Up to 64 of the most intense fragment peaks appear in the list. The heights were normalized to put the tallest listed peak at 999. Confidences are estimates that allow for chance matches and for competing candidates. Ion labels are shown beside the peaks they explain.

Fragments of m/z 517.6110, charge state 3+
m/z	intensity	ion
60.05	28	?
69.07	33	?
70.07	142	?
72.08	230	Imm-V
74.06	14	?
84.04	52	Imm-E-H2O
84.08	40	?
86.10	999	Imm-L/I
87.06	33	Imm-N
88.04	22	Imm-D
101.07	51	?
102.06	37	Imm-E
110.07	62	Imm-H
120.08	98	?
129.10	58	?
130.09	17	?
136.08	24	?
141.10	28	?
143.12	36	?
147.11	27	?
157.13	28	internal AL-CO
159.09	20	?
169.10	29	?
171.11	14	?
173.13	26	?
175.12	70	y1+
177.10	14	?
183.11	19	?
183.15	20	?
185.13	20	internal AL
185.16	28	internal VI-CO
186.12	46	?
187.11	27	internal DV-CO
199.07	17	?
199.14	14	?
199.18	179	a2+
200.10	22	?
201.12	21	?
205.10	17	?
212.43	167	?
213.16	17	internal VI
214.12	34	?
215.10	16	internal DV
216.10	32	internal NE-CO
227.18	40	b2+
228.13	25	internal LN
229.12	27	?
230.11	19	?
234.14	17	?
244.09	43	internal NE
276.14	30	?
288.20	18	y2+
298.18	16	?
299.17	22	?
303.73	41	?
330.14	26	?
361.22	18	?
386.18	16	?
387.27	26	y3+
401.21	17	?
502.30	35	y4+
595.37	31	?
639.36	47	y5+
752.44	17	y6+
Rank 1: ILNEEEALHDVIR
Confidence: secure
Mods: none
Formula: C67H111N19O23
Precursor mass error: +0.7 ppm
Explained intensity: 61%
Cleavages seen: 7 of 12
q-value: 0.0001
Source protein: DNA topoisomerase 4 subunit A (parC, A0ABN9YJ13)
Location: 453-465
Taxon: Fructobacillus tropaeoli
Precursor neutral mass: 1549.811 Da
Residues whose order the peaks leave open: N3-A7

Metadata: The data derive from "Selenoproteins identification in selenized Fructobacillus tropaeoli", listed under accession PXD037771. Source species: Fructobacillus tropaeoli. Sample details: strain: CRL 2034; material: cell-free extract; medium: MRSf; time: 24 h growth; extract: size-exclusion chromatography selenium peak fraction, trypsin digest. enzyme=trypsin. Fragmentation: HCD; instrument: Q Exactive HF.